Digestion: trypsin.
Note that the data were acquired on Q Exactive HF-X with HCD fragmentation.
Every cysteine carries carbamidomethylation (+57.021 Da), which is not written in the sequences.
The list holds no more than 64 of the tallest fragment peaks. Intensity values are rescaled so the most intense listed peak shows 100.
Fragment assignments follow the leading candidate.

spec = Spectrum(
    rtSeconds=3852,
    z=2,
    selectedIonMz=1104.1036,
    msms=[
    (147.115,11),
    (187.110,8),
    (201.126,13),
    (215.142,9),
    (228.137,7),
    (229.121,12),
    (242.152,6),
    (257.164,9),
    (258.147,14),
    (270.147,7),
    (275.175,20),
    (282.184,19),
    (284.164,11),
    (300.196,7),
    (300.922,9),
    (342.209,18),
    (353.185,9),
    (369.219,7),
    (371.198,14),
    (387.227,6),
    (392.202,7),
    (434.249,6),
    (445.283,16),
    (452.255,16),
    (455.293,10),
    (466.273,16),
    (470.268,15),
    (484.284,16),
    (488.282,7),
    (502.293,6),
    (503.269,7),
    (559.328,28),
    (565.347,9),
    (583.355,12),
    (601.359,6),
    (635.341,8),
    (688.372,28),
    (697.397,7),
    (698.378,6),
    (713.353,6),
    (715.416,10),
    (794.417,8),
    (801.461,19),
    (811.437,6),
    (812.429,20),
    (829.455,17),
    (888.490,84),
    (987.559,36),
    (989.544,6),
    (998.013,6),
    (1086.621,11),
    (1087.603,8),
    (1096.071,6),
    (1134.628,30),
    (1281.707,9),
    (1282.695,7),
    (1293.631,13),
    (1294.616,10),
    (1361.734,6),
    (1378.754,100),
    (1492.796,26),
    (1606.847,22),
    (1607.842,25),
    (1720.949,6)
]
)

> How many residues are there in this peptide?
It contains 20 residues.

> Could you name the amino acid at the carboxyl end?
The residue is lysine (K).

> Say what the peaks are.
y1 +K 147.115, y2 +Q 275.175, y4 +GI 445.283, y5 +N 559.328, y6 +E 688.372, y7 +L 801.461, y8 +S 888.490, y9 +V 987.559, y10 +F 1134.628, y11 +F 1281.707, y12 +P 1378.754, y13 +N 1492.796, y14 +N 1606.847, b2 +VS 187.110, b3 +L 300.196, b4 +S 387.227, b5 +T 488.282, b6 +L 601.359, b7 +N 715.416, b8 +N 829.455, y2-H2O 257.164, y2-NH3 258.147, y12-NH3 1361.734, b3-H2O 282.184, b4-H2O 369.219, b5-H2O 470.268, b6-H2O 583.355, b7-H2O 697.397, b7-NH3 698.378, b8-H2O 811.437, b8-NH3 812.429, int. SL 201.126, int. TL 215.142, int. LN 228.137, int. IQ 242.152, int. PFF 392.202, y14 isotope 1607.842

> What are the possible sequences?
VSLSTLNNPFFVSLENGIQK
Posterior probability: 99%

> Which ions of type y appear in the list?
y1, y2, y4, y5, y6, y7, y8, y9, y10, y11, y12, y13 and y14.

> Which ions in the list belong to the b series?
b2, b3, b4, b5, b6, b7 and b8.